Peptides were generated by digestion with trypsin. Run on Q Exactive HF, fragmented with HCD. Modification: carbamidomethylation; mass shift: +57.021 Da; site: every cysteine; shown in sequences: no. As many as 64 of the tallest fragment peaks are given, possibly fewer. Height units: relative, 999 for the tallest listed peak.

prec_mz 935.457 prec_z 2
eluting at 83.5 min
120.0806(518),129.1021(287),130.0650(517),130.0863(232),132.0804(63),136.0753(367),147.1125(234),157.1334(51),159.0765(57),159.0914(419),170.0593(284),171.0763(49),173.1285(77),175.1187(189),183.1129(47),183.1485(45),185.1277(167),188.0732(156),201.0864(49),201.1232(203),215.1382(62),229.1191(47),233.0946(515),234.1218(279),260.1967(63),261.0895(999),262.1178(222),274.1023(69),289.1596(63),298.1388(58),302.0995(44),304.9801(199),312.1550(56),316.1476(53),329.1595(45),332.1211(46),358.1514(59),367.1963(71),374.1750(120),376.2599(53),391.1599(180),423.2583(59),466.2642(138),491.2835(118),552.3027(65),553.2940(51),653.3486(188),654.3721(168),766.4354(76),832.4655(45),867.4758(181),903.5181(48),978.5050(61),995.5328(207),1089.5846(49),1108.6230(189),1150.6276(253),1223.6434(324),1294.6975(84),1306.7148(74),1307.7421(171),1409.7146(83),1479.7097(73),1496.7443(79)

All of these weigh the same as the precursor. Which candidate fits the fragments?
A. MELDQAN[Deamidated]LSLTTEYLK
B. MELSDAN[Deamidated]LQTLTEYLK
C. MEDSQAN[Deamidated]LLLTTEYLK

B fits best.

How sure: confident
Peak annotations:
* 129.1021 = y1-H2O
* 130.0863 = y1-NH3
* 136.0753 = imm Y
* 147.1125 = y1
* 173.1285 = int(LS-CO)
* 183.1129 = int(LS-H2O)
* 201.1232 = int(LS)
* 215.1382 = int(TL)
* 229.1191 = int(N[Deamidated]L)
* 233.0946 = a2
* 260.1967 = y2
* 261.0895 = b2
* 274.1023 = int(SDA)
* 298.1388 = int(LSD-H2O)
* 302.0995 = int(DAN[Deamidated])
* 316.1476 = int(LSD)
* 374.1750 = b3
* 423.2583 = y3
* 552.3027 = y4
* 653.3486 = y5
* 766.4354 = y6
* 867.4758 = y7
* 978.5050 = y8-NH3
* 995.5328 = y8
* 1108.6230 = y9
* 1223.6434 = y10
* 1294.6975 = y11
* 1409.7146 = y12
* 1479.7097 = y13-NH3
* 1496.7443 = y13